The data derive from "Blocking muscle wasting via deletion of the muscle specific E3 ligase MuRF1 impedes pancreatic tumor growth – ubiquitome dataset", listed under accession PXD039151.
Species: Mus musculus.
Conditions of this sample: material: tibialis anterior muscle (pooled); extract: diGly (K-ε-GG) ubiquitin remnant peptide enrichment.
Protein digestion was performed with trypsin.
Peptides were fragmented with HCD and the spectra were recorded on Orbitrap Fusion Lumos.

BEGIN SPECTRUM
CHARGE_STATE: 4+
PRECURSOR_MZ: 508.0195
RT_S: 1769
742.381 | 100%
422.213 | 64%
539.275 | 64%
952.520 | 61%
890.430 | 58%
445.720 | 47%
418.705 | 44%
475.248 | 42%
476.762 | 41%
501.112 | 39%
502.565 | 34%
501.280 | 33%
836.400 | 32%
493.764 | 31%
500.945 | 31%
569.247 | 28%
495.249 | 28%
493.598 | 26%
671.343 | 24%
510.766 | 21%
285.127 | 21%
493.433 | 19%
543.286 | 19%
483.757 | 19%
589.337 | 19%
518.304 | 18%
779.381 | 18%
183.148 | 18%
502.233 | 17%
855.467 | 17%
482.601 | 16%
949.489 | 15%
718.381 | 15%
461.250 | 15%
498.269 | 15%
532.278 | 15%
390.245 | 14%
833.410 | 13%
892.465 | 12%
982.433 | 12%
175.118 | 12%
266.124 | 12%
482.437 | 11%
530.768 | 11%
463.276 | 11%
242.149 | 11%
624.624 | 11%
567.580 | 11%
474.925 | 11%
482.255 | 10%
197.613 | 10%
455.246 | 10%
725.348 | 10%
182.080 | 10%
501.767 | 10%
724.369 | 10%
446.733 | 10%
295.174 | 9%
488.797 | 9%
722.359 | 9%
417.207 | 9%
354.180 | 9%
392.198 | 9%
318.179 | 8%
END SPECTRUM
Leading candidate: K(gg)GQHAAEIQPLAQSHATK [90%]
Molecular formula: C86H141N29O28; Calculated monoisotopic mass: 2028.0501 Da; Error: -0.6 ppm; Order not shown by the fragments: K1-A6, S14-K18
Fragment annotation: y5 at 543.286; y6 at 671.343; y7 at 742.381; y8 at 855.467; y9 at 952.520; y9(2+) at 476.762; y9(3+) at 318.179; b6(2+) at 354.180; b7 at 836.400; b7(2+) at 418.705; b8 at 949.489; b8(2+) at 475.248; b9(2+) at 539.275; b10(3+) at 392.198; y7-H2O at 724.369; y7-NH3 at 725.348; y10-NH3(2+) at 532.278; b9-NH3(2+) at 530.768
Likely interfering peptide: HQGVM(ox)VGM(ox)GQKDSYVGDEAQSKR (5+, m/z 508.64): y1 at 175.118; b2 at 266.124; y3 at 390.245; b4 at 422.213; y4 at 518.304; b5 at 569.247; y5 at 589.337; y6 at 718.381; y7 at 833.410; y8 at 890.430